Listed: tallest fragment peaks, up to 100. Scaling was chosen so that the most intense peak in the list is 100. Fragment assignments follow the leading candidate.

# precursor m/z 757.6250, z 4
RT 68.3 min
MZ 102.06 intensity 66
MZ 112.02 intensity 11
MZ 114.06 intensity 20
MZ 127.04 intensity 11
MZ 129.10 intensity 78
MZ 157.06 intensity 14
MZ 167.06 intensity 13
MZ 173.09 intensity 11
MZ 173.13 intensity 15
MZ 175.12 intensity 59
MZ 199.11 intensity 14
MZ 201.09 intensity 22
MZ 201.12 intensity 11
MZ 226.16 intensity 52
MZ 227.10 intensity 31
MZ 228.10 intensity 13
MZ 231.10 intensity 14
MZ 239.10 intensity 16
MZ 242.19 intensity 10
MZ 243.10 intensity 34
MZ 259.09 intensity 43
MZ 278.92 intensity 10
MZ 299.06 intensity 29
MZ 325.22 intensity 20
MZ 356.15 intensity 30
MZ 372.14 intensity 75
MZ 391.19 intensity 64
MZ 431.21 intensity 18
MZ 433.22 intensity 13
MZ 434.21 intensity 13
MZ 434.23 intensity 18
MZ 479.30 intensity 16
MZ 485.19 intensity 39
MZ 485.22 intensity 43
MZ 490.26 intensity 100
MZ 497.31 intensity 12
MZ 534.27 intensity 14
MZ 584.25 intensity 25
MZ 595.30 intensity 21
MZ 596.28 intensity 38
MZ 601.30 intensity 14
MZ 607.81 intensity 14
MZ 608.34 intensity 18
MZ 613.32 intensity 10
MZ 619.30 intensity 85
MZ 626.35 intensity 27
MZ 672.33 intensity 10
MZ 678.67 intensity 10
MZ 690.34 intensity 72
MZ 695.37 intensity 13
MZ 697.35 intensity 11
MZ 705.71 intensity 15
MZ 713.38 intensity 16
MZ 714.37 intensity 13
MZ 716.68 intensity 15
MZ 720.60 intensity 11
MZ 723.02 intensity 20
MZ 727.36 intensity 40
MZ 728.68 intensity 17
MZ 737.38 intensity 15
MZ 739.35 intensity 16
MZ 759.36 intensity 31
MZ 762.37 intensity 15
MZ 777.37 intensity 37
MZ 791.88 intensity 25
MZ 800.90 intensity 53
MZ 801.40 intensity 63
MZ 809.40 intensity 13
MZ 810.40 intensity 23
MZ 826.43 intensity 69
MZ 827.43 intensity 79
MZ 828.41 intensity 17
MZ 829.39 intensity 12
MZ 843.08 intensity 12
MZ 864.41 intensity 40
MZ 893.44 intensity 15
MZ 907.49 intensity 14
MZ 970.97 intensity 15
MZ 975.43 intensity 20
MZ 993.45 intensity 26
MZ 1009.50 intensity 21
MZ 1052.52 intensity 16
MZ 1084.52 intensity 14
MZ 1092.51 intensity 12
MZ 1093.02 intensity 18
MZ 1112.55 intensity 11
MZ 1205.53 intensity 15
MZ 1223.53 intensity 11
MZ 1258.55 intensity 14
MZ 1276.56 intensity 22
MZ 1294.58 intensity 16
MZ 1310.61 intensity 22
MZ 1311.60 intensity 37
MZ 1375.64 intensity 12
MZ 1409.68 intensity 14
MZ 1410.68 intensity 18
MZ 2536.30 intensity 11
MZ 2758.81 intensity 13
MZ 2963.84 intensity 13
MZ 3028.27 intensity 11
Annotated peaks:
mz,ion
175.12,y(1) +R
391.19,y(3) +TD
490.26,y(4) +V
619.30,y(5) +E
690.34,y(6) +A
777.37,y(7) +S
864.41,y(8) +S
993.45,y(9) +E
1294.58,y(12) +ATE
201.09,b(2) +AE
827.43,b(7)
1409.68,b(12)
601.30,y(5)-H2O
672.33,y(6)-H2O
759.36,y(7)-H2O
975.43,y(9)-H2O
1205.53,y(11)-H2O
1276.56,y(12)-H2O
1375.64,y(13)-H2O
800.90,y(15)-H2O²⁺
1092.51,y(20)-NH3²⁺
810.40,b(7)-NH3
1009.50,b(18)-NH3²⁺
173.09,a(2)
325.22,VPK internal
497.31,PKVAT internal
626.35,PKVATE internal
102.06,Imm-E
801.40,y(15)-H2O²⁺ 13C
1093.02,y(20)-NH3²⁺ 13C
1410.68,b(12) 13C
Proposed peptides:
* AEEIK(carb)NVPEQEVPKVATEESSAEVTDR: weak, 50%
* (carb)-AEEIKNVPEQEVPKVATEESSAEVTDR: very weak, 25%
The site of the modification is ambiguous.
Neutral mass: 3026.471 Da

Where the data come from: The sample was sourced from Arabidopsis thaliana. Recorded for this sample: strain: Col-0; material: leaf (rosette); genotype: wild type; time: 6 weeks; extract: TCA/acetone extract, SCX peptide enrichment. Enzyme used for proteolysis: trypsin. Acquisition was done on Q Exactive HF-X.